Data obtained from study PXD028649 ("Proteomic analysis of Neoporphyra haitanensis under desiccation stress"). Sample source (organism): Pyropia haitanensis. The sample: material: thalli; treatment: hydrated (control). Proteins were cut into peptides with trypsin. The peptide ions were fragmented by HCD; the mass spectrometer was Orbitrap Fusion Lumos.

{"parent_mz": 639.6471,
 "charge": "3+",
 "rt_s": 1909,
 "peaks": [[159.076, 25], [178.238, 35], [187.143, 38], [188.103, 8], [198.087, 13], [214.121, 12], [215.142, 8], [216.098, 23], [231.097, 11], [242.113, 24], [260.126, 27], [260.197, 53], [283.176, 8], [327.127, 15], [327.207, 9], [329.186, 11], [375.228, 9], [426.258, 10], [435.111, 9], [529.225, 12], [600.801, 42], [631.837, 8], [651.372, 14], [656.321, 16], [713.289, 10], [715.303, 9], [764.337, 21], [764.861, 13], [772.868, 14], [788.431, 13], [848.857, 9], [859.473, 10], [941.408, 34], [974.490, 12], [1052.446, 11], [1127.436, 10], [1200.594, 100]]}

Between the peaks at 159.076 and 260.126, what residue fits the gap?
The gap amounts to 101.050; the matching residue is threonine (T) at residue mass 101.048.

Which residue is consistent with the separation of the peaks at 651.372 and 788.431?
The spacing of 137.059 matches histidine (H), whose residue mass is 137.059.

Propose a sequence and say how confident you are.
SATINTEPEDAHYLDLK (99%)

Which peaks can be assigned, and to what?
* 159.08 = b2
* 187.14 = internal-TI-CO
* 188.10 = internal-NT-CO
* 198.09 = internal-NT-H2O
* 215.14 = internal-TI
* 216.10 = internal-NT
* 231.10 = internal-TE
* 242.11 = b3-H2O
* 260.13 = b3
* 260.20 = y2
* 329.19 = internal-TIN
* 375.23 = y3
* 600.80 = y10(2+)
* 651.37 = y5
* 656.32 = y11-H2O(2+)
* 713.29 = internal-PEDAHY
* 772.87 = y13(2+)
* 788.43 = y6
* 859.47 = y7
* 974.49 = y8
* 1200.59 = y10

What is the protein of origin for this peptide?
Uncharacterized protein (I4F81_001636, A0ACC3BN72, Pyropia yezoensis), residues 11 to 27.

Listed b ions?
b2 and b3.

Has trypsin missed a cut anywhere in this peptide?
No missed sites.

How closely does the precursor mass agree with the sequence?
The calculated m/z equals 639.6461; accordingly, the error equals +1.6 ppm.